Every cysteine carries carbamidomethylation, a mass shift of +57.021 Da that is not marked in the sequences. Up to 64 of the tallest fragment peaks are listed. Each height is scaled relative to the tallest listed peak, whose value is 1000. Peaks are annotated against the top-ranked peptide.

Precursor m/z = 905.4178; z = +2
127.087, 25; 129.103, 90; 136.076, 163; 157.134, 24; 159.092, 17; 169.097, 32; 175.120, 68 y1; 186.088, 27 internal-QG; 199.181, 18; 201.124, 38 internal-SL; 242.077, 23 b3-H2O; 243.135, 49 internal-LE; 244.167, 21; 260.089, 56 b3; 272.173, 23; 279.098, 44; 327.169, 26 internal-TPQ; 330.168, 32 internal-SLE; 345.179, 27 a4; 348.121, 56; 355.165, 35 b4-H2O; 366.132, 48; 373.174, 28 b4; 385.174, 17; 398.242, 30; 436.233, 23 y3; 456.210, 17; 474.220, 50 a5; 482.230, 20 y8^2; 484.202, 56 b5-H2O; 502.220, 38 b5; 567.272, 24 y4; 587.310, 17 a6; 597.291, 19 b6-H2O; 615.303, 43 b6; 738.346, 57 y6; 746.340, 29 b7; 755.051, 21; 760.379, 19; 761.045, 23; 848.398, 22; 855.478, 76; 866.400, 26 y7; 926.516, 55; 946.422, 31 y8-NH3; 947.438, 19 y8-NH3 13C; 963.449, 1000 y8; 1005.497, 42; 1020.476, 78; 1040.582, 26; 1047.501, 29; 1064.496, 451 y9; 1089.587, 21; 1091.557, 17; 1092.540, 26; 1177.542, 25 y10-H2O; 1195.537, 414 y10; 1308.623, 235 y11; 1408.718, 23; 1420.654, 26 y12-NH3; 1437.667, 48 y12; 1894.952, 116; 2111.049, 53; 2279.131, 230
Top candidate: GDSLELMTPQGNMNFR (near certain)
Theoretical neutral mass: 1808.8186 Da
Precursor error: +1.4 ppm
Matched intensity: 67%
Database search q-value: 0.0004
Measured neutral mass: 1808.821 Da
Order taken from the database: G1-S3, G11-N12, N14-F15

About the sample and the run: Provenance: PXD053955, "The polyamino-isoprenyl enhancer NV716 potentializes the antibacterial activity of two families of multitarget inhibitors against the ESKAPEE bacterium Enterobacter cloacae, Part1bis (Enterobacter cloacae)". Organism of origin: Enterobacter cloacae. Sample details: strain: ATCC 23355; material: cell lysate; extract: streptavidin enrichment of click-labelled proteins. The protein sample was treated with trypsin for digestion. Mass spectrometer used: Q Exactive Plus. Fragments with a clear isotope pattern were recalculated as singly charged ions.